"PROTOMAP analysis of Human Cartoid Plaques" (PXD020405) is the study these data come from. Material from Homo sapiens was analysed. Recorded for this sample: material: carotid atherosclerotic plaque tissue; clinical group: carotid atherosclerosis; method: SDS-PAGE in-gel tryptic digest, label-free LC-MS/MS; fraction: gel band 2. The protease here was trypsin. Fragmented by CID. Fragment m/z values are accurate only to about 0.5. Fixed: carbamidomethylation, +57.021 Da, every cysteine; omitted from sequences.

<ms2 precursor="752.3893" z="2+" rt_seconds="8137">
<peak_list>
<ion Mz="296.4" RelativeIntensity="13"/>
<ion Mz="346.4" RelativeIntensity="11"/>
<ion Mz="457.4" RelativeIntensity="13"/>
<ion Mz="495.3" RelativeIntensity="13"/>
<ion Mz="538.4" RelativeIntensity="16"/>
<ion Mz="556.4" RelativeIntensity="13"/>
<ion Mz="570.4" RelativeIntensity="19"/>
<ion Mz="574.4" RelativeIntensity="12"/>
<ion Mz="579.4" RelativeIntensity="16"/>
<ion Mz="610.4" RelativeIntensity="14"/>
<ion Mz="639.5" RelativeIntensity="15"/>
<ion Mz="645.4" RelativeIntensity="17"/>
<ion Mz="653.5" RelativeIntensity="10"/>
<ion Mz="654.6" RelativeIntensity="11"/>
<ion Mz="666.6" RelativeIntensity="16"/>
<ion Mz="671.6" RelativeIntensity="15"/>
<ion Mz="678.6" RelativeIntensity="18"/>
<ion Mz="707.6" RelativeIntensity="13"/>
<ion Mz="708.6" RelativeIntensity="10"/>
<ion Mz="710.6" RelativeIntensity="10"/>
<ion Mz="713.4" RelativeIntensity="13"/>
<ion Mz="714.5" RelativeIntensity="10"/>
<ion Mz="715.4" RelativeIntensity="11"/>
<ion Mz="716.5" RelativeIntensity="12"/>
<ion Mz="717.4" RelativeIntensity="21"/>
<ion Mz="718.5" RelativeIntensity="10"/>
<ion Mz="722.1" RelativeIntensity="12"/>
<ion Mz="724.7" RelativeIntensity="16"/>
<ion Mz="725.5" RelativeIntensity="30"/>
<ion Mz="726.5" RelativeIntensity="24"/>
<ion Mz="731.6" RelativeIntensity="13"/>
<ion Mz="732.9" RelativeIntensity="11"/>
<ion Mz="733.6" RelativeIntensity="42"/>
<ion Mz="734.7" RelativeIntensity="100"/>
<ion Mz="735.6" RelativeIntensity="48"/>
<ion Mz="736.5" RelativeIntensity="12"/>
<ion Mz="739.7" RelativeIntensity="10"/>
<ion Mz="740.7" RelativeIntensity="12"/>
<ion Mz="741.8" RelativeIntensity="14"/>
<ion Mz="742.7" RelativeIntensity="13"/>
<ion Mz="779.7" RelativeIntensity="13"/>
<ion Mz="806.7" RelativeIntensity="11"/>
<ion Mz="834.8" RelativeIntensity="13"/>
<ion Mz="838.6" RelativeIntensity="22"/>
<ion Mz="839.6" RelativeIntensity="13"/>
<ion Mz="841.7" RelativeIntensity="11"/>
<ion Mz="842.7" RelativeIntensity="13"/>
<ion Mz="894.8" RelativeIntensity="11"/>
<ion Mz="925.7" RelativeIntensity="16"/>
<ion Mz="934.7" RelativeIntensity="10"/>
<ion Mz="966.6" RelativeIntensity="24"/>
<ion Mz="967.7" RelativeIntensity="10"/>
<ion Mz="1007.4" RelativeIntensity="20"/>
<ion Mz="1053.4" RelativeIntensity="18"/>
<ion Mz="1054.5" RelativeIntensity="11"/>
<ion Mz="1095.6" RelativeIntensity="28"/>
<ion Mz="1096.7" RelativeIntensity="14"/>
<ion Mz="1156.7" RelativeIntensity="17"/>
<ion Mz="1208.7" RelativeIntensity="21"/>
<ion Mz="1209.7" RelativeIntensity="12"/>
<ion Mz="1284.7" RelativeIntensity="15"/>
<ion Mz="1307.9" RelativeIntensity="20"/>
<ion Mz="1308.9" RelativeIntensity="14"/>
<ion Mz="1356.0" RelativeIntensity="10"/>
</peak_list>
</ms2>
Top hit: PVVLEQLDDYNAK
P(correct): 0.99
Modifications: none
Molecular formula: C67H106N16O23
Cleavages seen: 8 of 12
Species: Homo sapiens
Measured neutral mass: 1502.764 Da
Peptide ends: one end was not made by the enzyme
Residues whose order the peaks leave open: P1-V2, Y10-K13
Fragment annotation:
mz,ion
296.4,b3+
495.3,y4+
538.4,b5+
610.4,y5+
654.6,y11++
666.6,b6+
725.5,y6+
779.7,b7+
838.6,y7+
839.6,y7+ isotope
894.8,b8+
966.6,y8+
967.7,y8+ isotope
1095.6,y9+
1096.7,y9+ isotope
1208.7,y10+
1209.7,y10+ isotope
1307.9,y11+
1308.9,y11+ isotope